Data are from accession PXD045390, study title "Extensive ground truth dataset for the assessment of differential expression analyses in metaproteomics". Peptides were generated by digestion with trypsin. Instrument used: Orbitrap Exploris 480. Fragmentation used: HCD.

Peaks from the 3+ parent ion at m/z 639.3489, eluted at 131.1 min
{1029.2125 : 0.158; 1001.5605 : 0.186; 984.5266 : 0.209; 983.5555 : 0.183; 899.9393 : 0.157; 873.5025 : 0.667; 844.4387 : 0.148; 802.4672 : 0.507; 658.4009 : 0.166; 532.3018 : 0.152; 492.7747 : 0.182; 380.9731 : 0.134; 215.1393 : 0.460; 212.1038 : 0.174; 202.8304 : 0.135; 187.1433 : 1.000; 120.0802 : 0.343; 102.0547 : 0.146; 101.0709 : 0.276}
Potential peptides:
1. TLEATVQTAQAGSVEIGLK | 45%
2. TLEATVQTAQAGSVELGLK | 45%
Neutral mass: 1915.025 Da
Ion assignments (top candidate): [(802.47, "y8"), (873.50, "y9"), (1001.56, "y10"), (215.14, "b2"), (844.44, "b8"), (983.56, "y10-H2O"), (984.53, "y10-NH3"), (492.77, "y10-NH3^2"), (187.14, "a2"), (101.07, "Q immonium"), (102.05, "E immonium")]